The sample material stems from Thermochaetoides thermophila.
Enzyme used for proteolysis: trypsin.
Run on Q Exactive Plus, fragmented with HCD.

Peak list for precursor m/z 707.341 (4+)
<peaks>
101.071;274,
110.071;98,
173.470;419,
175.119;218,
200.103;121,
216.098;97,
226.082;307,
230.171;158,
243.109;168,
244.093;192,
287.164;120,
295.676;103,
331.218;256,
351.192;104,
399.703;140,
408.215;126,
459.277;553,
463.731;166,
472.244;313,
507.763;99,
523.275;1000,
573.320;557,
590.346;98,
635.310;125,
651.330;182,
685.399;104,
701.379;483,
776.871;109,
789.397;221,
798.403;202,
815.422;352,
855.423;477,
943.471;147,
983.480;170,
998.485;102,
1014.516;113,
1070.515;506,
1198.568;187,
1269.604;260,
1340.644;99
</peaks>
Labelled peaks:
- 175.12: y1 +R
- 523.28: y4 +PGH(cam)
- 651.33: y5 +Q
- 798.40: y6 +F
- 399.70: y6^2
- 855.42: y7 +G
- 983.48: y8 +Q
- 1070.52: y9 +S
- 1198.57: y10 +Q
- 1269.60: y11 +A
- 635.31: y11^2
- 1340.64: y12 +A
- 331.22: b1 +(tmt)-T
- 459.28: b2 +Q
- 573.32: b3 +N
- 701.38: b4 +Q
- 815.42: b5 +N
- 943.47: b6 +Q
- 1014.52: b7 +A
- 776.87: y14-17^2
- 200.10: int. QA
- 216.10: int. QS
- 243.11: int. QN
- 244.09: int. QD
- 101.07: imm Q
- 110.07: imm H
- 230.17: intact tag
Top candidate: (tmt)-TQNQNQAQDQTAAQSQGFQPGH(cam)R
P(correct): 70%
Competing matches: another sequence or form, 30%
Neutral mass: 2825.335 Da